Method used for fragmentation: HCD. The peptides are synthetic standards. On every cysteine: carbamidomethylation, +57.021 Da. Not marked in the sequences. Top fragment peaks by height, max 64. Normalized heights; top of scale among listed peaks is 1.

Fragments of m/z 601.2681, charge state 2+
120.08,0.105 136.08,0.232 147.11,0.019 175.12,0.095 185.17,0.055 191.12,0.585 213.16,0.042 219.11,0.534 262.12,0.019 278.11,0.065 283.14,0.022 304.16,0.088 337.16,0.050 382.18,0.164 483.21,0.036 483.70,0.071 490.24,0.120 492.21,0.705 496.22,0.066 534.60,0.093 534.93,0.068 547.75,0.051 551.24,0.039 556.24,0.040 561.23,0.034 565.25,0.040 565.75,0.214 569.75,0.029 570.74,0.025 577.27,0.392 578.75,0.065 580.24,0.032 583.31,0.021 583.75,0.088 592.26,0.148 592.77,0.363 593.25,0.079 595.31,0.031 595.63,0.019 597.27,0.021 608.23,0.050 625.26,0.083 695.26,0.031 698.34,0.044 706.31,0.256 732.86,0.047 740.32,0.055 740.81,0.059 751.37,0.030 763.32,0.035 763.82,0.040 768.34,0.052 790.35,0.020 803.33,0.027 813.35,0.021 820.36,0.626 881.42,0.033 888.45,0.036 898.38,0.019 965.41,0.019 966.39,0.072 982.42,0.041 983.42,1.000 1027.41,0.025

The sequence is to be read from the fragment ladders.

At charge 2+, a precursor m/z of 601.2681 gives a neutral mass of 1200.522 Da.

y series from the C-terminal end, starting value H2O + H+ (19.018):
y1 175.12: +156.10 = R
y2 304.16: +129.04 = E
y3 490.24: +186.08 = W
y4 577.27: +87.03 = S
y5 706.31: +129.04 = E
y6 820.36: +114.05 = N
y7 983.42: +163.06 = Y
Gap from the last y ion to MH+: 218.11 = a gap, perhaps A + F

b-ion ladder, read starting at the N-terminus, from a single proton (1.007):
b2 219.11: +218.10 = a gap, perhaps A + F
b3 382.18: +163.07 = Y
b4 496.22: +114.04 = N
b5 625.26: +129.04 = E
b7 898.38: +273.12 = a gap, perhaps C(+57.02) + L/I, or S + W
b8 1027.41: +129.03 = E
The gap from the last b ion to the whole peptide (MH+, less water) is 156.11, which corresponds to R

So far the sequence reads [gap 218.10]YNESWER, with masses in place of the unread parts.

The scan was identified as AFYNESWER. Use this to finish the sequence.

218.10 = AF (calculated 218.106)
Its calculated mass is 1200.520 Da, and the precursor gives 1200.522.

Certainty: almost certain, 99%
Assignments: imm(F) 120.08; imm(Y) 136.08; y1 175.12; a2 191.12; b2 219.11; internal-YN 278.11; y2 304.16; b3 382.18; y7-H2O^2+ 483.21; y7-NH3^2+ 483.70; y3 490.24; y7^2+ 492.21; b4 496.22; y8^2+ 565.75; y4 577.27; precursor-H2O^2+ 592.26; a5 597.27; b5-NH3 608.23; b5 625.26; b6-NH3 695.26; y5 706.31; y6-NH3 803.33; y6 820.36; b7 898.38; y7-H2O 965.41; y7-NH3 966.39; y7 983.42; b8 1027.41